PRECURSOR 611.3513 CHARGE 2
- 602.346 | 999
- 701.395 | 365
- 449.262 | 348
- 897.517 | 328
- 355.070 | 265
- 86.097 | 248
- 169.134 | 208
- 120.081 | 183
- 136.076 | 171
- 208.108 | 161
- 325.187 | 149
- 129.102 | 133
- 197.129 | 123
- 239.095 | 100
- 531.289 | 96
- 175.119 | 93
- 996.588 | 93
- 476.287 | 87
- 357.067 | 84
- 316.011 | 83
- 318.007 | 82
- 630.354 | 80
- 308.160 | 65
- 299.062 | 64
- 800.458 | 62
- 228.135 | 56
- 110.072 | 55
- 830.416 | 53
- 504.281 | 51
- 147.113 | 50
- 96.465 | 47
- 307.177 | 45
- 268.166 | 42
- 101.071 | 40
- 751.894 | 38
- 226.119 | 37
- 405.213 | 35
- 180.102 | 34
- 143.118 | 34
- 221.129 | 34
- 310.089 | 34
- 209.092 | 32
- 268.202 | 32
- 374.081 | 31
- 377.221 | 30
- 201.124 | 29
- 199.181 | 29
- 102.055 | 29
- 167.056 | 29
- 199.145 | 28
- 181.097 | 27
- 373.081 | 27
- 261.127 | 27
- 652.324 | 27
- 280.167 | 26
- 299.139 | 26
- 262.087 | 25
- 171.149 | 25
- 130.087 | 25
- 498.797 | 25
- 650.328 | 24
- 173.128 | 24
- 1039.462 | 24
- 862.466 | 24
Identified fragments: 86.097: immonium L/I, 101.071: a1, 102.055: immonium E, 169.134: internal-PV-28, 175.119: y1, 197.129: internal-PV, 208.108: b2-18, 209.092: b2-17, 226.119: b2, 228.135: internal-LN, 268.166: internal-PVA, 307.177: b3-18, 308.160: b3-17, 325.187: b3, 405.213: b4-17, 449.262: y8^2, 498.797: y9^2, 504.281: b5-17, 531.289: y4, 602.346: precursor-18^2, 630.354: y5, 701.395: y6, 800.458: y7, 897.517: y8, 996.588: y9
Hits: {"QPVPVAVLNER": 0.99}
Mods: none; Calculated monoisotopic mass: 1220.6877 Da; Precursor mass error: +0.3 ppm; Share of listed intensity explained: 64%; Bonds covered: 7 of 10; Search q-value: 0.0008; Source protein: Proteasome subunit alpha type (WBGene00089599, A0A8R1U1M2); Precursor neutral mass: 1220.688 Da; Order taken from the database: Q1-P2, L8-E10

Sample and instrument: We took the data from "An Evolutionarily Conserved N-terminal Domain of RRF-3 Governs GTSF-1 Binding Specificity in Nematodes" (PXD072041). Organisms in this study: Caenorhabditis briggsae and Pristionchus pacificus. Experimental condition: material: whole animals (gravid adults); genotype: wild type; treatment: IgG control (rabbit IgG); time: adult; extract: immunoprecipitation. The digestion used trypsin. These are HCD spectra acquired on Q Exactive Plus.